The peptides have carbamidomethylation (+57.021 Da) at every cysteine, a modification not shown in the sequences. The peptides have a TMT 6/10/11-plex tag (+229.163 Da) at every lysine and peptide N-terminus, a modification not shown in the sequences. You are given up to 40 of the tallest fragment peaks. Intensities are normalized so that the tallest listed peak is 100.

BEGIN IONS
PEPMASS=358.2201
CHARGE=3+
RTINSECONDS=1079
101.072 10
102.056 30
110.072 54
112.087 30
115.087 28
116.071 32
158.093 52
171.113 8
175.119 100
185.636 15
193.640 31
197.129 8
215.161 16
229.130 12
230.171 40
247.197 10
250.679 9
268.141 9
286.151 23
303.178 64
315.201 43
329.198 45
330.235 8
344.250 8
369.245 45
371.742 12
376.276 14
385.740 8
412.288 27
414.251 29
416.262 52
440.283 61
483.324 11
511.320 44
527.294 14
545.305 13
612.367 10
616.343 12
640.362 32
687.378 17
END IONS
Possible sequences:
1. RAAELGAR | 0.99
Chemical formula: C42[13C]4H82N15[15N]O13
Monoisotopic mass: 1071.6352 Da
Mass error: +3.1 ppm
Explained intensity: 66%
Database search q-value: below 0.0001
Species: Mus musculus
Measured neutral mass: 1071.638 Da
Order not shown by the fragments: none
Fragment ions: y1 = 175.119 | y3 = 303.178 | y4 = 416.262 | y5 = 545.305 | y6 = 616.343 | y7 = 687.378 | b1(2+) = 193.640 | b4(2+) = 329.198 | b5(2+) = 385.740 | b6(2+) = 414.251 | y1-NH3 = 158.093 | y2-NH3 = 229.130 | y3-NH3 = 286.151 | y5-H2O = 527.294 | b2-NH3 = 440.283 | b3-NH3 = 511.320 | b4-NH3 = 640.362 | internal-LG = 171.113 | Imm-E = 102.056 | Imm-R-NH3 = 112.087 | whole tag = 230.171

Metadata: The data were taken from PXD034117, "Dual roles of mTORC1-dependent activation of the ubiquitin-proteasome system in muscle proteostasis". The biological material was derived from Mus musculus. Conditions of this sample: material: skeletal muscle. Enzyme: trypsin. Measured on Q Exactive HF.